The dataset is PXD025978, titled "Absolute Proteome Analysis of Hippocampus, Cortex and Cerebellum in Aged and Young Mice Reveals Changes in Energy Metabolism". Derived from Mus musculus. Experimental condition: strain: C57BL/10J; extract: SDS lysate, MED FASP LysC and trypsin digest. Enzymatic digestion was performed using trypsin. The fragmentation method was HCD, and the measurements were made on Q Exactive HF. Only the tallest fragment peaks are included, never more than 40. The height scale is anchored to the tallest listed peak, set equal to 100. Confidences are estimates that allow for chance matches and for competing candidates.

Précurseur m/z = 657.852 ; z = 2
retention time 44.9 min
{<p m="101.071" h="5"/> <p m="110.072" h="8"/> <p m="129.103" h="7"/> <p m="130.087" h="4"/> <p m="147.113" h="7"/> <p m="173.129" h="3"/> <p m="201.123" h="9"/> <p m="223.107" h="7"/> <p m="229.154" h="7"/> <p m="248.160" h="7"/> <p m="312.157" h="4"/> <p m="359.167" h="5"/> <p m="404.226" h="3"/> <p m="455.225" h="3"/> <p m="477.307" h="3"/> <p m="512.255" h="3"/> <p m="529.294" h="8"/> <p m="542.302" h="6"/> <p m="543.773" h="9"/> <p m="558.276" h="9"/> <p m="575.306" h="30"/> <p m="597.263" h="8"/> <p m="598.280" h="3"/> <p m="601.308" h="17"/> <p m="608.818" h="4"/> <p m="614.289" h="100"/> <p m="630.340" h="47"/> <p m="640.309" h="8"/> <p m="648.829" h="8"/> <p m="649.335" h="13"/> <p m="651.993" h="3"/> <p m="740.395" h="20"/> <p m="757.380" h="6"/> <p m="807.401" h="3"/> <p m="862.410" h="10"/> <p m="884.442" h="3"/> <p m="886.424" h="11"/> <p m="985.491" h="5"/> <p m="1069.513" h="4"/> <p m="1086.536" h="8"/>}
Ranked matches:
1) RRFDPTQQGPI | high
Formula: C57H91N19O17 | Intensity explained: 27% | From protein: Disintegrin and metalloproteinase domain-containing protein 23 (Adam23, Q9R1V7) | Organism: Mus musculus | Neutral mass: 1313.689 Da | Order not fixed by the main ion series: R1-D4, P5-T6, Q7-G9, P10-I11
Fragment matches:
  229.15 y2
  542.30 y5
  740.40 y7
  575.31 b4
  1086.54 b9
  543.77 b9++
  558.28 b4-NH3
  884.44 b7-NH3
  1069.51 b9-NH3
  649.34 parent-NH3++
  455.23 internal PTQQ
  101.07 imm(Q)